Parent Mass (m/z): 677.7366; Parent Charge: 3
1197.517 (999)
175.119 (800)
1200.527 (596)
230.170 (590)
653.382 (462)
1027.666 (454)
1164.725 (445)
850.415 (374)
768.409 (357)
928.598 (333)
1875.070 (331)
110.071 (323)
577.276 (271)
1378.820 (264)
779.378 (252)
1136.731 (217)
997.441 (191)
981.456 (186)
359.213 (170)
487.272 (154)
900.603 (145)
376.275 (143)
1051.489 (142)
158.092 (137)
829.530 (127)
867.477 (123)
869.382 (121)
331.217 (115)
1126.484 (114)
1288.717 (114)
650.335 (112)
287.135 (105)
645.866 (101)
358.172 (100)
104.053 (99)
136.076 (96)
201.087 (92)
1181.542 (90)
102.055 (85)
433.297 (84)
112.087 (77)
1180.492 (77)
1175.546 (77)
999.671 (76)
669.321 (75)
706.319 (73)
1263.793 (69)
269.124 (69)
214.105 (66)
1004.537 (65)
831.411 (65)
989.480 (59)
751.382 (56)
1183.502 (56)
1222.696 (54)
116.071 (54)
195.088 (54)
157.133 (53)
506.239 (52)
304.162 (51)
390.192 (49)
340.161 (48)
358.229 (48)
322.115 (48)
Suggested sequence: [TMT6plex]-QNK[TMT6plex]VVHVN[Deamidated]GYGK[TMT6plex]
Est. probability: 99%
Modifications: a TMT 6/10/11-plex tag on the N-terminus, a TMT 6/10/11-plex tag on K3, deamidation on N8 and a TMT 6/10/11-plex tag on K12
Formula: C83[13C]12H154N21[15N]3O24
Observed mass: 2030.188 Da
Peak assignments:
110.071	imm. H
136.076	imm. Y
230.170	tag ion
358.229	b1
376.275	y1
433.297	y2
653.382	y4
751.382	y5-NH3
768.409	y5
829.530	b3
867.477	y6
900.603	a4
928.598	b4
999.671	a5
1004.537	y7
1027.666	b5
1136.731	a6
1164.725	b6
1263.793	b7
1378.820	b8

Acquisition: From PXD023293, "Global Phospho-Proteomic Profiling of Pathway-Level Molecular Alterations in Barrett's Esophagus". The sample was taken from Homo sapiens. Conditions of this sample: material: esophageal biopsy; multiplexed: Barrett's esophagus, paired adjacent normal and non-Barrett's control biopsies. Digest: trypsin. Which instrument? Q Exactive HF-X. These are deconvoluted peaks, so an ion of higher charge, the precursor included, can appear at its 1+ m/z.